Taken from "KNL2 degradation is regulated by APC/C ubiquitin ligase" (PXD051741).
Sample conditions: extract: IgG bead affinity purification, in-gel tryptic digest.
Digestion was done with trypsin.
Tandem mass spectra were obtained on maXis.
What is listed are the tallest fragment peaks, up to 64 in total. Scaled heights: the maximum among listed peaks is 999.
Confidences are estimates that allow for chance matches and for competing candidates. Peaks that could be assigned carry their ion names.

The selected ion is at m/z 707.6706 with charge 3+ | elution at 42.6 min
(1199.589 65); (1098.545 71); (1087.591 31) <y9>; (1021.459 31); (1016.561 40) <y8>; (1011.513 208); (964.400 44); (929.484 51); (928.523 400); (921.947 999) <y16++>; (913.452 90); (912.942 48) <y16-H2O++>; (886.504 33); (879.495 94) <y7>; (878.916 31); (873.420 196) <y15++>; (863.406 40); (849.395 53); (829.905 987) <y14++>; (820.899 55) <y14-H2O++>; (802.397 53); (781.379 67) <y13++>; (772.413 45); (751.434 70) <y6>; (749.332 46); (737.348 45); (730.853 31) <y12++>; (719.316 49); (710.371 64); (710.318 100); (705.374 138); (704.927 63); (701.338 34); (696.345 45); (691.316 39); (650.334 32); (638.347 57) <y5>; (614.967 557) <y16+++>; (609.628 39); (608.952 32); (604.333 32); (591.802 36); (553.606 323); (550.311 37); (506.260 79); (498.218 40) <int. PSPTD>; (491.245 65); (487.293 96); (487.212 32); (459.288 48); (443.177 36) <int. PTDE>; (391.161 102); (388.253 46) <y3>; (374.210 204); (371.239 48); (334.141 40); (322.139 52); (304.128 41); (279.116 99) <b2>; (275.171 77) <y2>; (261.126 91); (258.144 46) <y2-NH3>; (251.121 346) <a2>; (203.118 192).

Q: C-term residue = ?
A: Lysine, written K.

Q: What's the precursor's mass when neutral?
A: 2119.990 Da, from (m/z − 1.00728) × 3.

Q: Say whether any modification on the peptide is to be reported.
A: The answer is no.

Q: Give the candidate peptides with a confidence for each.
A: FMPSPTDEEAHQLSYLQK (very high)